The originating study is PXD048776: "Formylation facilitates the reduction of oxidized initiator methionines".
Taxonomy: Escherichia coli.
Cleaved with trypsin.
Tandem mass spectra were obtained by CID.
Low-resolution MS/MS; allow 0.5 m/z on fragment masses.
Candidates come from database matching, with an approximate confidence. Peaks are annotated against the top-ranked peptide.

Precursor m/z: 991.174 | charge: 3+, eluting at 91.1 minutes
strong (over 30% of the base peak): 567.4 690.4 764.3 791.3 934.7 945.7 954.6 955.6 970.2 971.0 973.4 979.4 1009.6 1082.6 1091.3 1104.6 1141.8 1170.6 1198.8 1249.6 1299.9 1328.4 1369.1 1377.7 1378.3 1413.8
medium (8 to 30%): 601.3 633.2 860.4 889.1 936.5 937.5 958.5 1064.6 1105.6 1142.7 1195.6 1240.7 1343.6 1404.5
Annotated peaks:
y10	954.6
b19²⁺	1141.8
y14	1413.8
b25²⁺	1377.7
b20²⁺	1170.6
y8	690.4
b18²⁺	1091.3
b16²⁺	945.7
y9	791.3
y18²⁺	934.7
b22²⁺	1249.6
y11	1082.6
b23²⁺	1299.9
b17²⁺	1009.6
b9	1104.6
b21²⁺	1198.8
b24²⁺	1328.4
y10 M+1	955.6
y15²⁺	764.3
b15²⁺	889.1
y11-H2O	1064.6
y12	1195.6
b10²⁺	601.3
y10-NH3	937.5
b9 M+1	1105.6
y7	633.2
y10-H2O or b16-H2O²⁺	936.5
b26-H2O²⁺ or y26-NH3²⁺	1404.5
Assignment: M[Oxidation]QYVKPELVPEDLAFLQYTGGTTGVAK [almost certain, 99%]
Modified residues: oxidation on M1
Intensity explained: 71%
Bonds covered: 15 of 26
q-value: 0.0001
Precursor neutral mass: 2970.500 Da